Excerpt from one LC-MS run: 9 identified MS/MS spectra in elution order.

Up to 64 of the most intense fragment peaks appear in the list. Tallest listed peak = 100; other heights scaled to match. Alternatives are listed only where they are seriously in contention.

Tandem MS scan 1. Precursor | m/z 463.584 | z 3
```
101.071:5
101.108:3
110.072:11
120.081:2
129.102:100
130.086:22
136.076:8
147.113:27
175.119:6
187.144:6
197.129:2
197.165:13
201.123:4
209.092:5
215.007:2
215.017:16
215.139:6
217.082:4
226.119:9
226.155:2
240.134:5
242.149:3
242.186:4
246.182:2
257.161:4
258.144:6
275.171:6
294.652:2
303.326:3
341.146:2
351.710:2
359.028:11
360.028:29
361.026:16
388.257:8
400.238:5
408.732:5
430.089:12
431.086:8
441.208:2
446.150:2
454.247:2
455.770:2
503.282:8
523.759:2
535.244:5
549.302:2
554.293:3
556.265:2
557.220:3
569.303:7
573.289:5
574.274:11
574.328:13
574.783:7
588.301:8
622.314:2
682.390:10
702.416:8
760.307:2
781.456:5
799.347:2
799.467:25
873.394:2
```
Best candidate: KITDDNKADLQK [99%]
Calculated mass: 1387.7307 Da
Fragment matches: imm(Q) at 101.07 | a1 at 101.11 | y1-H2O at 129.10 | y1-NH3 at 130.09 | y1 at 147.11 | b2 at 242.19 | y2-H2O at 257.16 | y2-NH3 at 258.14 | y2 at 275.17 | y6²⁺ at 351.71 | y3 at 388.26 | y7²⁺ at 408.73 | int(TDDN) at 446.15 | y4 at 503.28 | y9²⁺ at 523.76 | b5-NH3 at 556.27 | b5 at 573.29 | y11-NH3²⁺ at 622.31 | y6 at 702.42

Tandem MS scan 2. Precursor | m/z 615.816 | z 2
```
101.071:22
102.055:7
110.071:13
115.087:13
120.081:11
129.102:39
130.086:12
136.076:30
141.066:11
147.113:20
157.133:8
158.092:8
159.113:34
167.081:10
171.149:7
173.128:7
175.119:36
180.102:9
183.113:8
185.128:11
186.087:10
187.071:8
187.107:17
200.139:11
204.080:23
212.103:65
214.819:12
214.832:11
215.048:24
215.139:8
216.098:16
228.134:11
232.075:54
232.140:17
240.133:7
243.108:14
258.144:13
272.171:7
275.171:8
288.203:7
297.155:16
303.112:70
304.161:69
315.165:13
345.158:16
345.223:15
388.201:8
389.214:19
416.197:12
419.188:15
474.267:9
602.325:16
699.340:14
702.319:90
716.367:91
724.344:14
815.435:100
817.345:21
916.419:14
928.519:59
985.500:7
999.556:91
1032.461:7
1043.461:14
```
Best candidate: AC[Carbamidomethyl]ALVNQELGR [99%]
Calculated mass: 1229.6187 Da
Fragment matches: imm(Q) at 101.07 | imm(E) at 102.06 | int(AL-CO) at 157.13 | y1-NH3 at 158.09 | y1 at 175.12 | int(AL) at 185.13 | a2 at 204.08 | b2 at 232.08 | y2 at 232.14 | int(NQ) at 243.11 | b3 at 303.11 | int(C[Carbamidomethyl]AL) at 345.16 | y3 at 345.22 | a4 at 388.20 | b4 at 416.20 | y4 at 474.27 | y5 at 602.33 | y6-NH3 at 699.34 | y6 at 716.37 | y7 at 815.44 | y8 at 928.52 | y9 at 999.56

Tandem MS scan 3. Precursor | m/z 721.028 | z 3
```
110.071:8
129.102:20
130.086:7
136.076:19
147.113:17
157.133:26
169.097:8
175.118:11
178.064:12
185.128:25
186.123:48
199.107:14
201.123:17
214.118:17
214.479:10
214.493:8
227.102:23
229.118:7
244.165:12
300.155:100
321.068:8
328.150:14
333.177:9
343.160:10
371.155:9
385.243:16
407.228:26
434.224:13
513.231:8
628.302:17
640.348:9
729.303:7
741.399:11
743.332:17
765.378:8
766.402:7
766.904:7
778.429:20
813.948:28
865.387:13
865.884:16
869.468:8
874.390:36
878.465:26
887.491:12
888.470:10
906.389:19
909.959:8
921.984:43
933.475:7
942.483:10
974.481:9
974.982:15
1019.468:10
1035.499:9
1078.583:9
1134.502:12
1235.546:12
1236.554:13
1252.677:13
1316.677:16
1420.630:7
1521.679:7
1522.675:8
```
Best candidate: NVETADSKPAM[Oxidation]LFTGSIHAR [90%]
Calculated mass: 2160.0634 Da
Fragment matches: imm(H) at 110.07 | y1 at 175.12 | a2 at 186.12 | b2 at 214.12 | b3 at 343.16 | b12-H2O²⁺ at 628.30 | y6 at 640.35 | y7 at 741.40 | y14²⁺ at 766.40 | y14²⁺ 13C at 766.90 | y8 at 888.47 | y17²⁺ at 909.96 | y18-CH4SO²⁺ at 942.48 | y18²⁺ at 974.48 | y18²⁺ 13C at 974.98 | y12-CH4SO at 1252.68 | y12 at 1316.68

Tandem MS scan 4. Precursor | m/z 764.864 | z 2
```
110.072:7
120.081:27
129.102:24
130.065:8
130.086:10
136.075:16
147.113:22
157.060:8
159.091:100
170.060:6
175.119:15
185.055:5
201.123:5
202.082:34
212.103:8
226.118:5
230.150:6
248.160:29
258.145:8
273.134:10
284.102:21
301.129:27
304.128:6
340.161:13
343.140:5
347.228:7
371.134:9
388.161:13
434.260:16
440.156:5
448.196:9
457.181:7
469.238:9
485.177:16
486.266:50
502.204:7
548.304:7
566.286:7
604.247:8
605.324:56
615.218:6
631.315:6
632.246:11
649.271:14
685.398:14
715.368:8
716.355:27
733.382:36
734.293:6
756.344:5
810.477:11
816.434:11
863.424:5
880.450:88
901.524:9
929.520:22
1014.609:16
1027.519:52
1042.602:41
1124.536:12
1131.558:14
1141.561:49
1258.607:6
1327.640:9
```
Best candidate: SNWNFFQGNSVTK [99%]
Calculated mass: 1527.7106 Da
Fragment matches: imm(F) at 120.08 | y1-H2O at 129.10 | y1-NH3 at 130.09 | y1 at 147.11 | imm(W) at 159.09 | b2-NH3 at 185.06 | int(VT) at 201.12 | b2 at 202.08 | y2-H2O at 230.15 | y2 at 248.16 | int(NW-CO) at 273.13 | int(NW) at 301.13 | y3 at 347.23 | b3-NH3 at 371.13 | b3 at 388.16 | y4 at 434.26 | int(WNF) at 448.20 | b4-NH3 at 485.18 | b4 at 502.20 | y5 at 548.30 | y6 at 605.32 | b5-NH3 at 632.25 | b5 at 649.27 | y7-H2O at 715.37 | y7-NH3 at 716.36 | y7 at 733.38 | precursor-NH3²⁺ at 756.34 | y8-NH3 at 863.42 | y8 at 880.45 | y9 at 1027.52 | y10-NH3 at 1124.54 | y10 at 1141.56 | y11 at 1327.64

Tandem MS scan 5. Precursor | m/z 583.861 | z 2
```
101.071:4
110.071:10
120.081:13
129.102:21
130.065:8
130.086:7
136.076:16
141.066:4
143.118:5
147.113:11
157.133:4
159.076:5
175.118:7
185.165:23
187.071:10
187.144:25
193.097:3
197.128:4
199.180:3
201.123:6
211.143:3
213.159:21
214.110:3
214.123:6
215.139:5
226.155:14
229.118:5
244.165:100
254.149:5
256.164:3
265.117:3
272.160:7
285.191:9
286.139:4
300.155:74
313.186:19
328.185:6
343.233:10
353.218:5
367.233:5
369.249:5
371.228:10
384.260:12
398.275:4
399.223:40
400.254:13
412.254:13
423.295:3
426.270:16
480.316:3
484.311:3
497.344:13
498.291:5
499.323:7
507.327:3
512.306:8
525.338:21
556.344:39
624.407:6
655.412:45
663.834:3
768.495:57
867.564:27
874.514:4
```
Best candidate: ADIVIVGVGVPK [99%]
Calculated mass: 1165.7071 Da
Fragment matches: y1-H2O at 129.10 | y1-NH3 at 130.09 | y1 at 147.11 | a2 at 159.08 | int(IV-CO) at 185.17 | b2 at 187.07 | int(VP) at 197.13 | int(DI-CO) at 201.12 | int(IV) at 213.16 | y2-H2O at 226.16 | int(DI) at 229.12 | y2 at 244.17 | int(GVP) at 254.15 | int(VGV) at 256.16 | a3 at 272.16 | b3 at 300.16 | int(VGVG) at 313.19 | int(DIV) at 328.19 | y3 at 343.23 | int(VGVP) at 353.22 | int(VIVG) at 369.25 | a4 at 371.23 | b4 at 399.22 | y4 at 400.25 | a5 at 484.31 | y5 at 499.32 | b5 at 512.31 | y6 at 556.34 | y7 at 655.41 | y8 at 768.50 | y9 at 867.56

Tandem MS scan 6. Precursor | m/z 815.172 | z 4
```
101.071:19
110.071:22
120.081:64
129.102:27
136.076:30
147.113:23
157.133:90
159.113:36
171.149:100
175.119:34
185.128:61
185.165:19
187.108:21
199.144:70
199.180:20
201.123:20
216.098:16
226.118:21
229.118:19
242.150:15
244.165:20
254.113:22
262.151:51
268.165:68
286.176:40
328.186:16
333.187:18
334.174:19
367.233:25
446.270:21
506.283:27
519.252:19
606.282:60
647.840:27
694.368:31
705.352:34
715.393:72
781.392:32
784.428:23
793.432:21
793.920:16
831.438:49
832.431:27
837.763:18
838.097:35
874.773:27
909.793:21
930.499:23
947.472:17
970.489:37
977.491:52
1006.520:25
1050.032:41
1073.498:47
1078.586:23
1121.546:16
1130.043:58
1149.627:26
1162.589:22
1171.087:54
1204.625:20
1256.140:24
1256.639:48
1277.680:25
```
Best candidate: VVSVFSQGINQSSSGVDKGNALINC[Carbamidomethyl]HLLTGR [90%]
Calculated mass: 3256.6623 Da
Fragment matches: imm(Q) at 101.07 | imm(H) at 110.07 | imm(F) at 120.08 | a2 at 171.15 | y1 at 175.12 | b2 at 199.14 | b3-H2O at 268.17 | b3 at 286.18 | y3 at 333.19 | int(SVF) at 334.17 | b4-H2O at 367.23 | y4 at 446.27 | y15-H2O²⁺ at 832.43 | y24³⁺ at 837.76 | y24³⁺ 13C at 838.10 | y8 at 970.49 | y19²⁺ at 1006.52 | y20²⁺ at 1050.03 | y22²⁺ at 1171.09 | y24²⁺ at 1256.14 | y24²⁺ 13C at 1256.64

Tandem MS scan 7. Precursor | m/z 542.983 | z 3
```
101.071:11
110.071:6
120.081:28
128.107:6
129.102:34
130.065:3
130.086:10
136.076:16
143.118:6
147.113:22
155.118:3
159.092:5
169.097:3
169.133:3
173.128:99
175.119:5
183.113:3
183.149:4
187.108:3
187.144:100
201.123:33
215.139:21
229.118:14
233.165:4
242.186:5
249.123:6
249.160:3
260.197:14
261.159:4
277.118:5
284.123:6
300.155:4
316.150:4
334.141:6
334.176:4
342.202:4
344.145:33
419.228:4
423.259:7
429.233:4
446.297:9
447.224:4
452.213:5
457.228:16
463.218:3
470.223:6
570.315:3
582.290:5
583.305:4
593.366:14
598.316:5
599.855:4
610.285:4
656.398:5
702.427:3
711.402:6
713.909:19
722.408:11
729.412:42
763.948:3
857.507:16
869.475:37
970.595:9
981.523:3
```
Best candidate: TVDIDLLKPADSVLK [99%]
Calculated mass: 1625.9240 Da
Fragment matches: y1-H2O at 129.10 | y1-NH3 at 130.09 | y1 at 147.11 | int(PA) at 169.10 | a2 at 173.13 | b2-H2O at 183.11 | int(SV) at 187.11 | b2 at 201.12 | y4-NH3²⁺ at 215.14 | int(DI) at 229.12 | y2-H2O at 242.19 | y2 at 260.20 | int(PAD) at 284.12 | b3 at 316.15 | int(IDL) at 342.20 | int(DID) at 344.15 | b4 at 429.23 | y4 at 446.30 | int(DIDL) at 457.23 | int(PADSV) at 470.22 | int(PADSVL) at 583.31 | y11²⁺ at 599.86 | y12²⁺ at 656.40 | y7-H2O at 711.40 | y13²⁺ at 713.91 | y7 at 729.41 | y8 at 857.51 | y9 at 970.60

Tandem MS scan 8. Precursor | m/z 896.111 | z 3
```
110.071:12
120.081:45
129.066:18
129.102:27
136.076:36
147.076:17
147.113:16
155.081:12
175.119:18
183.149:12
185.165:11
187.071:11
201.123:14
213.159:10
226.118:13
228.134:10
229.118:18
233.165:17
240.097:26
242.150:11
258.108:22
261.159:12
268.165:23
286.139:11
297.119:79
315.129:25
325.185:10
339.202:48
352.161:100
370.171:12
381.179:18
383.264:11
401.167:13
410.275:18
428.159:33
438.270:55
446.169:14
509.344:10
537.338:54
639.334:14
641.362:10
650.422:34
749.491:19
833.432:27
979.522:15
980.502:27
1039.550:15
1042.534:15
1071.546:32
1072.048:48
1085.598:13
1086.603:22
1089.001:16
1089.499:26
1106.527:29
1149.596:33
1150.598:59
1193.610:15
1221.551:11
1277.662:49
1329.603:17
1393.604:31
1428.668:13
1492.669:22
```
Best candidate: EQGMVPGLAVVIVGDDPASHAYVSM[Oxidation]K [90%]
Calculated mass: 2685.3142 Da
Fragment matches: imm(H) at 110.07 | y1-H2O at 129.10 | imm(Y) at 136.08 | y1 at 147.11 | b2-H2O at 240.10 | int(GLA) at 242.15 | b2 at 258.11 | int(PGL) at 268.17 | b3-H2O at 297.12 | b3 at 315.13 | int(PGLA) at 339.20 | y3 at 381.18 | int(LAVV) at 383.26 | b4-H2O at 428.16 | int(PGLAV) at 438.27 | b4 at 446.17 | int(PGLAVV) at 537.34 | y21-CH4SO²⁺ at 1039.55 | y10-CH4SO at 1042.53 | y21²⁺ at 1071.55 | y21²⁺ 13C at 1072.05 | y10-NH3 at 1089.50 | y10 at 1106.53 | y11 at 1221.55 | y13-CH4SO at 1329.60 | y13 at 1393.60 | y14-CH4SO at 1428.67 | y14 at 1492.67

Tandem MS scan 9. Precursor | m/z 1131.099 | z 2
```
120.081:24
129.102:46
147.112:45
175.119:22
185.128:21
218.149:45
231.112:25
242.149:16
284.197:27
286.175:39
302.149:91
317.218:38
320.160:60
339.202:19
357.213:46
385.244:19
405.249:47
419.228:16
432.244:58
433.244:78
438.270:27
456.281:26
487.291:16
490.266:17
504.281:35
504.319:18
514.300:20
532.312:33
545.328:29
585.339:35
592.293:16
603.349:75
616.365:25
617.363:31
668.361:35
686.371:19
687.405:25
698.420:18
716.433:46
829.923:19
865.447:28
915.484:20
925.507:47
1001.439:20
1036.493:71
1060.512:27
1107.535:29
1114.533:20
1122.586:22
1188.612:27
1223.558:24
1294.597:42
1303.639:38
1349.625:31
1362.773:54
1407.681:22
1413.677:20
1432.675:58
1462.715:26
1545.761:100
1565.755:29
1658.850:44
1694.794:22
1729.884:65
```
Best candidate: FTALVAIIEDKDEEAAIDVAK [99%]
Calculated mass: 2260.1838 Da
Fragment matches: imm(F) at 120.08 | y1-H2O at 129.10 | y1 at 147.11 | int(AL) at 185.13 | y2 at 218.15 | b2-H2O at 231.11 | int(ALV) at 284.20 | int(TAL) at 286.18 | b3-H2O at 302.15 | y3 at 317.22 | b3 at 320.16 | int(TALV) at 385.24 | a4 at 405.25 | y4 at 432.24 | b4 at 433.24 | a5 at 504.32 | b5-H2O at 514.30 | b5 at 532.31 | y5 at 545.33 | b6-H2O at 585.34 | b6 at 603.35 | y6 at 616.37 | y7 at 687.41 | b7-H2O at 698.42 | b7 at 716.43 | y15²⁺ at 829.92 | y16²⁺ at 865.45 | b17²⁺ at 915.48 | y10 at 1060.51 | precursor-NH3²⁺ at 1122.59 | y11 at 1188.61 | y12 at 1303.64 | y13 at 1432.68 | y14 at 1545.76 | y15 at 1658.85 | y16 at 1729.88

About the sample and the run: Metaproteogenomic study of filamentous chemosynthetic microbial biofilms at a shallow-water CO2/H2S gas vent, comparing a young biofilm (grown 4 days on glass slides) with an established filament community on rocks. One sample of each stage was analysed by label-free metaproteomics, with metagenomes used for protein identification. Digest: trypsin.